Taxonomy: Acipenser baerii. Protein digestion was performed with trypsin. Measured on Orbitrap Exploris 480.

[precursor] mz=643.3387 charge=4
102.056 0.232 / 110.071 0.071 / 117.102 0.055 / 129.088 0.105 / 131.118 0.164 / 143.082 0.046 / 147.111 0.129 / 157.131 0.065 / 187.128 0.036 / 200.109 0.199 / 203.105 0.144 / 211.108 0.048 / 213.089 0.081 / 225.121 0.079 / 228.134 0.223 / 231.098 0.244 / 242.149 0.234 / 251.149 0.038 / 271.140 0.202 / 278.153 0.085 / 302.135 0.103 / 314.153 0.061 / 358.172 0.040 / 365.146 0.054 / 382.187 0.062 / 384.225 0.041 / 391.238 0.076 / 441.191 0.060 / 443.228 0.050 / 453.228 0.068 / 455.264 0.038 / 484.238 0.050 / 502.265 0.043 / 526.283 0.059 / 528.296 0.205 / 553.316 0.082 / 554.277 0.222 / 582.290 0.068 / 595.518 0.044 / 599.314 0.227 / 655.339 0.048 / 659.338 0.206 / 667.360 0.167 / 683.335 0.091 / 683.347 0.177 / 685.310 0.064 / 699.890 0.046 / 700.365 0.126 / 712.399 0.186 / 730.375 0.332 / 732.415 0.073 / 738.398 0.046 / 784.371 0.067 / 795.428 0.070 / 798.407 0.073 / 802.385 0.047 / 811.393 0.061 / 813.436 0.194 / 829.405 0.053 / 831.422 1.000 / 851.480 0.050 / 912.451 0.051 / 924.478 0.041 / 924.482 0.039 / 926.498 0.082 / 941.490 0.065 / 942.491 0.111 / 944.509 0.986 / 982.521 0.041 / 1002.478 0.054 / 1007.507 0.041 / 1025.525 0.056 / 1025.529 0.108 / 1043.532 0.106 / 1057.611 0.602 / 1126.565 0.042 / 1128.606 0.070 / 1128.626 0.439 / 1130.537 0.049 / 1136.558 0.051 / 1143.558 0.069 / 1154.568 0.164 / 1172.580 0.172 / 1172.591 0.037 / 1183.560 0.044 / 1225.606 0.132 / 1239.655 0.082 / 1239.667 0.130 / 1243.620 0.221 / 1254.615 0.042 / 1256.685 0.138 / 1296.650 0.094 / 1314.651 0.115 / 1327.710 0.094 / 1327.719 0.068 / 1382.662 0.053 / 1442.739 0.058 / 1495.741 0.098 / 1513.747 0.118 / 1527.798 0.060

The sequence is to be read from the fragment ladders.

In neutral form, the 4+ precursor at m/z 643.3387 has a mass of 2569.326 Da.

Reading the y ions from the C-terminus, with water plus a proton (19.018) as the start:
y1 147.111: +128.093 = K
y2 278.153: +131.042 = M
y3 391.238: +113.085 = L/I
y4 528.296: +137.058 = H
y5 659.338: +131.042 = M
y6 730.375: +71.037 = A
y7 831.422: +101.047 = T
y8 944.509: +113.087 = L/I
y10 1128.626: +184.117 = a gap that could be A + L/I
y11 1256.685: +128.059 = Q
y12 1327.719: +71.034 = A
y14 1527.798: +200.079 = a gap that could be A + E
Going from the last y ion to the whole peptide (MH+): 1042.53 = a gap that this step does not resolve

The b series goes from the N-terminus, and its starting value is a proton (1.007):
b2 242.149: +241.142 = a gap that could be L/I + Q
b? 599.314: +357.165 = a gap that this step does not resolve
b? 712.399: +113.085 = L/I
b? 942.491: +230.092 = a gap that could be E + T, or M + V
b? 1043.532: +101.041 = T
b? 1172.580: +129.048 = E
b? 1243.620: +71.040 = A
b? 1314.651: +71.031 = A
b? 1513.747: +199.096 = a gap that could be A + Q

Given the precursor mass, the b ion at 1513.747 and the y ion at 1128.626 break bonds that are 71.03 apart: A
Given the precursor mass, the b ion at 1513.747 and the y ion at 944.509 break bonds that are 113.08 apart: L/I

These steps get as far as [241.142][357.165]L[230.092]TEAAQALLTAMHLMK, leaving the gaps open. L = Leu or Ile.

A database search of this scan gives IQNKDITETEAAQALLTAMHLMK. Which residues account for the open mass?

241.142 Da is IQ, whose residues add up to 241.143.
357.165 Da is NKD, whose residues add up to 357.165.
230.092 Da is TE, whose residues add up to 230.090.
Calculated mass 2569.324 Da; observed 2569.326 Da.

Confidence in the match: 99%
Fragment matches: y1 = 147.111 | y2 = 278.153 | y3 = 391.238 | y4 = 528.296 | y5 = 659.338 | y6 = 730.375 | y7 = 831.422 | y8 = 944.509 | y10 = 1128.626 | y11 = 1256.685 | y12 = 1327.719 | y13^2+ = 699.890 | y14 = 1527.798 | b2 = 242.149 | b5 = 599.314 | b6 = 712.399 | b8 = 942.491 | b9 = 1043.532 | b10 = 1172.580 | b11 = 1243.620 | b12 = 1314.651 | b14 = 1513.747 | y8-H2O = 926.498 | y11-NH3 = 1239.655 | b2-NH3 = 225.121 | b5-NH3 = 582.290 | b7-H2O = 795.428 | b8-H2O = 924.478 | b9-H2O = 1025.525 | b10-H2O = 1154.568 | b11-H2O = 1225.606 | b12-H2O = 1296.650 | b14-H2O = 1495.741 | internal AA = 143.082 | internal TE-CO = 203.105 | internal TE-H2O = 213.089 | internal TE = 231.098 | internal HL = 251.149 | internal AAQ = 271.140 | internal TEA = 302.135 | internal NKD = 358.172 | internal AQAL = 384.225 | internal TAMH = 441.191 | internal AMHL = 453.228 | immonium E = 102.056 | immonium H = 110.071